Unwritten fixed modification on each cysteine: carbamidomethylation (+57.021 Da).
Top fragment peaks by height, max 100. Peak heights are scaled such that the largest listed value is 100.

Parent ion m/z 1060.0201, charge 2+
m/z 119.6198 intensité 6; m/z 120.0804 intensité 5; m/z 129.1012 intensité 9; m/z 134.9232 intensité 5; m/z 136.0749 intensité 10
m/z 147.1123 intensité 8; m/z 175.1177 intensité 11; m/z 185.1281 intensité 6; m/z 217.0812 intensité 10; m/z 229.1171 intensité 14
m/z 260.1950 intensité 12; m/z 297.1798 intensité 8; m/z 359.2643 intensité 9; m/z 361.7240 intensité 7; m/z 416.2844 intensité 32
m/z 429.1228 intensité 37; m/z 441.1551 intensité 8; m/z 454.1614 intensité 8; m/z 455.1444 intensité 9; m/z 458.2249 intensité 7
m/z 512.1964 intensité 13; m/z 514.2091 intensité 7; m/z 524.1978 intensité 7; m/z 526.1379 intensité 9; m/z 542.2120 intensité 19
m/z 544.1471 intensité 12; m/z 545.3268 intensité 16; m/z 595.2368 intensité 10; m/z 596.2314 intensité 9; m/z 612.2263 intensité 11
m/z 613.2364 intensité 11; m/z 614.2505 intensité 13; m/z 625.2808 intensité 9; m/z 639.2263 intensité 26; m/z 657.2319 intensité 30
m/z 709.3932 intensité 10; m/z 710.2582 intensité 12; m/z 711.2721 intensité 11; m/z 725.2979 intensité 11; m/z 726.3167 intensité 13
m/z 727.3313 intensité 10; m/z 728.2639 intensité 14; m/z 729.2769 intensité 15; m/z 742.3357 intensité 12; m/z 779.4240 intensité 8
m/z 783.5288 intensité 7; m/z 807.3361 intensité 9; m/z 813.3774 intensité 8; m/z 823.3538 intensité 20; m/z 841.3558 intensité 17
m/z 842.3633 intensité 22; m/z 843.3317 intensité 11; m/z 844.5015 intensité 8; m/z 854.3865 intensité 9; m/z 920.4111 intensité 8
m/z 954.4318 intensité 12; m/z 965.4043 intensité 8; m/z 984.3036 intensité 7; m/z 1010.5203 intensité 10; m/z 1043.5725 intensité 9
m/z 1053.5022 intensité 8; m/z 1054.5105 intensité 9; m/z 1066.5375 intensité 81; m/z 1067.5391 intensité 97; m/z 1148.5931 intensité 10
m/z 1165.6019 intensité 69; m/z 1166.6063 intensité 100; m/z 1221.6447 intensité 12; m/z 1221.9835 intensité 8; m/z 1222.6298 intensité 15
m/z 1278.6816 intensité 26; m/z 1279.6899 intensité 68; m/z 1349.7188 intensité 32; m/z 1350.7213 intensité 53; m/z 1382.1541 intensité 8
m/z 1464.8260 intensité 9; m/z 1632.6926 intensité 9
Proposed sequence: LDT[Dehydrated]DDDLAIVGTEAYEGVIK, 0.30 / LDTD[Dehydrated]DDLAIVGTEAYEGVIK, 0.30 / LDTDD[Dehydrated]DLAIVGTEAYEGVIK, 0.30 / other, 0.10
Source protein: S-layer protein (slp, Q6M088)
Taxon: Methanococcus maripaludis
Measured neutral mass: 2118.026 Da
Ions assigned (first sequence): 129.1012 (y1-H2O) | 136.0749 (immonium Y) | 147.1123 (y1) | 229.1171 (b2) | 260.1950 (y2) | 359.2643 (y3) | 416.2844 (y4) | 429.1228 (internal DT[Dehydrated]DD) | 514.2091 (a5) | 524.1978 (b5-H2O) | 542.2120 (b5) | 545.3268 (y5) | 639.2263 (b6-H2O) | 657.2319 (b6) | 779.4240 (y7) | 841.3558 (b8) | 954.4318 (b9) | 1053.5022 (b10) | 1054.5105 (b10 isotope) | 1066.5375 (y10) | 1067.5391 (y10 isotope) | 1165.6019 (y11) | 1166.6063 (y11 isotope) | 1278.6816 (y12) | 1349.7188 (y13)

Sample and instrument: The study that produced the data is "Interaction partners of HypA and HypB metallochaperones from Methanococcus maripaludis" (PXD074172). The sample comes from Methanococcus maripaludis. Sample details: material: Strep-Tactin affinity-purified protein complexes. Enzymatic digestion was performed using trypsin. Recorded on Orbitrap Fusion Lumos.